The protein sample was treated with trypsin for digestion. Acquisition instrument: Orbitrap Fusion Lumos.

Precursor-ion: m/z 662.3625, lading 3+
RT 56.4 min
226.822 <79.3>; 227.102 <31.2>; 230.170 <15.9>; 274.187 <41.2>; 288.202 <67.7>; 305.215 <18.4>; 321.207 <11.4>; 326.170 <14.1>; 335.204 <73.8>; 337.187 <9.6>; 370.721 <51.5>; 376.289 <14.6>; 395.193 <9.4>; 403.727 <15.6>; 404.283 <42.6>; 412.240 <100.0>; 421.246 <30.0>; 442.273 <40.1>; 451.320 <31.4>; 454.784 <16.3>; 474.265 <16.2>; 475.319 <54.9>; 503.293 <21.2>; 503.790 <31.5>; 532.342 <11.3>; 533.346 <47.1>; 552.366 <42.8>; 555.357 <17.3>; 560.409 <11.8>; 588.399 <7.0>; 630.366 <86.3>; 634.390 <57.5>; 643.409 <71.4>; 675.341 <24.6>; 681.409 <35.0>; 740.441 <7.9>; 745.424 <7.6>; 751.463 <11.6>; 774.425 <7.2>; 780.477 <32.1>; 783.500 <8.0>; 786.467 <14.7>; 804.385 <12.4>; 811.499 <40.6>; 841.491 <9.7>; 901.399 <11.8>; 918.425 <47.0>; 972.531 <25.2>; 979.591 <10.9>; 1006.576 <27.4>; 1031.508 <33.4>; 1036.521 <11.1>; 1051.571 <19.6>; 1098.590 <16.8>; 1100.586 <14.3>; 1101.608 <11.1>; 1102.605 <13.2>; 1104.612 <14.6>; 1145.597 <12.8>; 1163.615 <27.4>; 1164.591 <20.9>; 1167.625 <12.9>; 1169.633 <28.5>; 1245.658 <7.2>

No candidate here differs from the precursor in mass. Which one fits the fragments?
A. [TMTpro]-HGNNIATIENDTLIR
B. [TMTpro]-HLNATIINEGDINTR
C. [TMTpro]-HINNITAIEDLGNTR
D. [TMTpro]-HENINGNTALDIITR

B, sequence [TMTpro]-HLNATIINEGDINTR. Matched ions (b and y): 3 for A, 12 for B, 5 for C and 1 for D.

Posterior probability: 0.99
Fragment ions: {"305.215": "tag ion", "335.204": "b3++", "370.721": "b4++", "412.240": "b5-H2O++", "421.246": "b5++", "442.273": "b1", "503.293": "y4", "555.357": "b2", "675.341": "y6", "740.441": "b4", "804.385": "y7", "841.491": "b5", "901.399": "y8-NH3", "918.425": "y8", "1031.508": "y9"}